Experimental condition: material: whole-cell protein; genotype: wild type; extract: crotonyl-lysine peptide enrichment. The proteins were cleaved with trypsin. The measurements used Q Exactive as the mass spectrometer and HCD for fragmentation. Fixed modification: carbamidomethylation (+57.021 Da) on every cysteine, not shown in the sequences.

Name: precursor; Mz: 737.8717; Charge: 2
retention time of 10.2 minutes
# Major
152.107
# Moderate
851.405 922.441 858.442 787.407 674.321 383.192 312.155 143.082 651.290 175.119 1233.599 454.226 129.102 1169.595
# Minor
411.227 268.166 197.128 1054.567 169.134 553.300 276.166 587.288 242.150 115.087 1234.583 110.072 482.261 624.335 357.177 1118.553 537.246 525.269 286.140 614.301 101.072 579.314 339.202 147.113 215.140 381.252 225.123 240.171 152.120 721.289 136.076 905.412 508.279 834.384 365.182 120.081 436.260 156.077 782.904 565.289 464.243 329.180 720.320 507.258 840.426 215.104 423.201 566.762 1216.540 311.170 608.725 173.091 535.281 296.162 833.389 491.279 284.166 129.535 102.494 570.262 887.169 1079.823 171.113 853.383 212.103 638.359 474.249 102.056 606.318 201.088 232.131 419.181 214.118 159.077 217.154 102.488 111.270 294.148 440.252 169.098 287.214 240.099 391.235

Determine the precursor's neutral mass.
1473.729 Da, from (m/z − 1.00728) × 2.

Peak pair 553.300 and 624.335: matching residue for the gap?
Delta = 71.035; match: alanine (A) (residue mass 71.037).

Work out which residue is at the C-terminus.
Arginine [R].

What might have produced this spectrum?
AAVDK[Crotonyl]ALSNNM[Oxidation]TR, 99%

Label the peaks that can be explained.
115.087: a2
143.082: b2
175.119: y1
242.150: b3
276.166: y2
286.140: int. AVD
329.180: a4
357.177: b4
381.252: int. K[Crotonyl]AL
383.192: int. DK[Crotonyl]A
411.227: int. VDK[Crotonyl]
423.201: y3
482.261: int. AVDK[Crotonyl]
537.246: y4
553.300: b5
587.288: y5-CH4SO
606.318: b6-H2O
624.335: b6
651.290: y5
674.321: y6-CH4SO
721.289: y6-NH3
787.407: y7-CH4SO
833.389: y7-H2O
834.384: y7-NH3
851.405: y7
858.442: y8-CH4SO
905.412: y8-NH3
922.441: y8
1054.567: y9-CH4SO
1118.553: y9
1169.595: y10-CH4SO
1233.599: y10

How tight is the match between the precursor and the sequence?
Error in ppm: +2.9 (calculated m/z 737.8696).

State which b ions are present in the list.
b2, b3, b4, b5 and b6.

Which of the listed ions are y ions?
y1, y2, y3, y4, y5, y7, y8, y9 and y10.

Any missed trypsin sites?
The peptide contains none.